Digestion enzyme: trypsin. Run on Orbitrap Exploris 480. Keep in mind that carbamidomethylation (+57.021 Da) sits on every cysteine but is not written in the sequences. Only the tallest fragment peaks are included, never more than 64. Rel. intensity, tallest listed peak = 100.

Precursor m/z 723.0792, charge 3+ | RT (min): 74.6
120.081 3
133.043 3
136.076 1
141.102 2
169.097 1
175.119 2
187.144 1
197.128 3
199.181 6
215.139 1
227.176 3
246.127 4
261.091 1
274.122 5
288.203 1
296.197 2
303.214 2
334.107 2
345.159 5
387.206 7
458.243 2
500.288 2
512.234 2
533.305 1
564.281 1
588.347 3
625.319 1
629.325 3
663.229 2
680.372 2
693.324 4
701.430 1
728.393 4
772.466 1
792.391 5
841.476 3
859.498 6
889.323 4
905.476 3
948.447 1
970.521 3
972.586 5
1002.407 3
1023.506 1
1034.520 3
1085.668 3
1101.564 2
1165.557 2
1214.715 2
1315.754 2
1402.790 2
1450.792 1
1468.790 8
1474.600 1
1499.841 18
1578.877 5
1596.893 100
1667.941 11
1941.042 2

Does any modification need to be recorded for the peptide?
No, nothing to report.

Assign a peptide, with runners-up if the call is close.
IICLAPPSTEILSALGLDRK [0.99]

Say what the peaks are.
y15+ 1596.893
y14+ 1499.841
y16+ 1667.941
b3+ 387.206
a2+ 199.181
y8+ 859.498
y15-H2O+ 1578.877
CLA internal 345.159
y9+ 972.586
IC internal 274.122
IC-CO internal 246.127
imm(C(cam)) 133.043
b2+ 227.176
y5+ 588.347
y10+ 1085.668
ICLA internal 458.243
y13+ 1402.790
PPSTE internal 512.234
AP-CO internal 141.102
y2+ 303.214
y11+ 1214.715
y18+ 1941.042
y12+ 1315.754
b4+ 500.288
y7+ 772.466
y6+ 701.430
PPSTEI internal 625.319
AP internal 169.097
Looks chimeric with: ADM(+15.99)VDDPELMELVEM(+15.99)EIR [z=3] - y1+ 175.119, y2+ 288.203, b3+ 334.107, y4+ 564.281, b6+ 663.229, y5+ 693.324, y6+ 792.391, b8+ 889.323, y7+ 905.476, b9+ 1002.407, y8+ 1034.520, y9+ 1165.557